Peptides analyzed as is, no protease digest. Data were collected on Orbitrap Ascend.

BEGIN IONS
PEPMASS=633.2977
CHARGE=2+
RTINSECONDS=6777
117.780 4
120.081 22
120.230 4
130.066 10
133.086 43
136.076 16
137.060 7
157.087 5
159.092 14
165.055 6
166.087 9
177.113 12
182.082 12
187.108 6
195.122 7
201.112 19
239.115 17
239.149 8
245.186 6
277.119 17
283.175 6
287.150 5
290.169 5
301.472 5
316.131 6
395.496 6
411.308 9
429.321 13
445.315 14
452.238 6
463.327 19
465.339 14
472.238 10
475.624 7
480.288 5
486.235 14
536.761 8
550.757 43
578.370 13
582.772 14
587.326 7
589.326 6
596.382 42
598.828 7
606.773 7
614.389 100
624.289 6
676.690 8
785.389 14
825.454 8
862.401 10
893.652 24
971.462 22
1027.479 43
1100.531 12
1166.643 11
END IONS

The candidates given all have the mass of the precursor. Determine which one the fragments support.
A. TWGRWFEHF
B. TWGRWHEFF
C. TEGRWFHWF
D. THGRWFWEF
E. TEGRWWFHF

Candidate D.

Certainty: 0.99
Fragment ions:
120.08	Imm-F
159.09	Imm-W
166.09	y1
239.12	b2
277.12	y2-H2O
452.24	b4
486.24	b7 2+
550.76	b8 2+
582.77	y8 2+
624.29	p-H2O 2+
785.39	b6
971.46	b7
1027.48	y7